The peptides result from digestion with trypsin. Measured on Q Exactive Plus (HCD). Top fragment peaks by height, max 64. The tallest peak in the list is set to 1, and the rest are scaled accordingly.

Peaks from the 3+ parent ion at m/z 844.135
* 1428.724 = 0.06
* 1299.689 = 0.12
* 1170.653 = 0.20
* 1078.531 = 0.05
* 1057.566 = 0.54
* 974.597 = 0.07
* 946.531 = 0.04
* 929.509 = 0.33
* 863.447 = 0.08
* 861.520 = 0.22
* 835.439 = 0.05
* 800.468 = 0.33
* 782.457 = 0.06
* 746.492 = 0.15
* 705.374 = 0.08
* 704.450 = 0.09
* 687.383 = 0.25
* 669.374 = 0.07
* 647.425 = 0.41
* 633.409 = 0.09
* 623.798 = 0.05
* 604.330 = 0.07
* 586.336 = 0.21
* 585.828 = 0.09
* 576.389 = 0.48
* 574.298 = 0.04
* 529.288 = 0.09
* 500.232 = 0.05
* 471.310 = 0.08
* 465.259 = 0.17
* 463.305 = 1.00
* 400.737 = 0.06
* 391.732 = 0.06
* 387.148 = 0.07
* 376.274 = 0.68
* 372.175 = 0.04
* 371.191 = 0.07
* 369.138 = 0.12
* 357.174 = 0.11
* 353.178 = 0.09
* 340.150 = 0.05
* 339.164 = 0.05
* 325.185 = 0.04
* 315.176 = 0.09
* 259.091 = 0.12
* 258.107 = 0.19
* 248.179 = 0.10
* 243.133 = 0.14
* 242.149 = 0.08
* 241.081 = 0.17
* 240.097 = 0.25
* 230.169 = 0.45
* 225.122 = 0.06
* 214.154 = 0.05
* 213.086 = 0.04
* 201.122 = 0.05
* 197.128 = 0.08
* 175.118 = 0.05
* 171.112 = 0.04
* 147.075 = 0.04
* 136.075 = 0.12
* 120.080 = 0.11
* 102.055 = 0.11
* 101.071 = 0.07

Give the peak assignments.
101.071 = immonium Q | 102.055 = immonium E | 171.112 = internal-VA | 201.122 = internal-LS | 214.154 = internal-QI-CO | 225.122 = internal-LE-H2O | 230.169 = tag ion | 240.097 = internal-EQ-H2O | 241.081 = internal-EE-H2O | 242.149 = internal-QI | 243.133 = internal-LE | 258.107 = internal-EQ | 259.091 = internal-EE | 353.178 = internal-LEQ-H2O | 357.174 = internal-QLD | 369.138 = internal-EEQ-H2O | 371.191 = internal-LEQ | 372.175 = internal-IEE | 376.274 = y1+ | 387.148 = internal-EEQ | 463.305 = y2+ | 471.310 = b2+ | 500.232 = internal-EQIE | 576.389 = y3+ | 586.336 = b3+ | 647.425 = y4+ | 669.374 = b4-H2O+ | 687.383 = b4+ | 746.492 = y5+ | 782.457 = b5-H2O+ | 800.468 = b5+ | 861.520 = y6+ | 929.509 = b6+ | 974.597 = y7+ | 1057.566 = b7+ | 1170.653 = b8+ | 1299.689 = b9+ | 1428.724 = b10+

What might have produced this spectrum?
[TMT6plex]-LQDTLEQIEEQLDVALSK[TMT6plex] (0.99)

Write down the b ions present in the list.
b2, b3, b4, b5, b6, b7, b8, b9 and b10.

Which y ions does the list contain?
y1, y2, y3, y4, y5, y6 and y7.

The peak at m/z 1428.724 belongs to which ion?
m/z 1428.724 is identified as b10+, representing the first 10 residues (LQDTLEQIEE), charge 1+.